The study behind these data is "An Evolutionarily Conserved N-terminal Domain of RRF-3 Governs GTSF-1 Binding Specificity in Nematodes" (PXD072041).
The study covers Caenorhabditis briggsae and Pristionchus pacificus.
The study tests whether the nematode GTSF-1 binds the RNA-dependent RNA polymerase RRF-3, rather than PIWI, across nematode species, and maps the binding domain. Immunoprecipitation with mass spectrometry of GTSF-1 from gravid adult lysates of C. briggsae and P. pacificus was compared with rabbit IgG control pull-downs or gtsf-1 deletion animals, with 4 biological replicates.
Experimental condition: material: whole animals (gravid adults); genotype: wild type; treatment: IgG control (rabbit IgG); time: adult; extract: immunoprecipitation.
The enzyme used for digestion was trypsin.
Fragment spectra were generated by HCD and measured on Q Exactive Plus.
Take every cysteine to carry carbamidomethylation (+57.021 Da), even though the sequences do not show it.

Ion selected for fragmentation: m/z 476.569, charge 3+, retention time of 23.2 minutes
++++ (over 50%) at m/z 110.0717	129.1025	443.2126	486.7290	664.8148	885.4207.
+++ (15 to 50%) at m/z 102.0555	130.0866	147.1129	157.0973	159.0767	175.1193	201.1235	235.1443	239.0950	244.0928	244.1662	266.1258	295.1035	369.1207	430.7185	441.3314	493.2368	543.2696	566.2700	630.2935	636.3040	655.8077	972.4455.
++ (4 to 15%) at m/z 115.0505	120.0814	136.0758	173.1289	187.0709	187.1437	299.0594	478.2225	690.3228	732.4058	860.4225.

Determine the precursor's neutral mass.
1426.685 Da. Working: subtract the proton mass 1.00728 from the m/z, then multiply by 3.

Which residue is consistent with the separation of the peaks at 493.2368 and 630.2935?
Observed 137.0567, residue mass 137.0589, matched to histidine (H).

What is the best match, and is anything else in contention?
VGGELSPSAHSSSGR
Certainty: confident, 99%

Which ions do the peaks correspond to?
175.1193 y1 | 493.2368 y5 | 630.2935 y6 | 885.4207 y9 | 443.2126 y9^2 | 972.4455 y10 | 486.7290 y10^2 | 636.3040 y13^2 | 664.8148 y14^2 | 157.0973 b2 | 655.8077 y14-H2O^2 | 129.1025 a2 | 115.0505 internal GG | 159.0767 internal SA | 173.1289 internal LS-CO | 187.0709 internal GE | 201.1235 internal LS | 244.0928 internal GGE | 102.0555 E immonium | 110.0717 H immonium

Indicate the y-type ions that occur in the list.
y1, y5, y6, y9, y10, y13 and y14.

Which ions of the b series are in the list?
b2.

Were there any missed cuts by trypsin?
None present.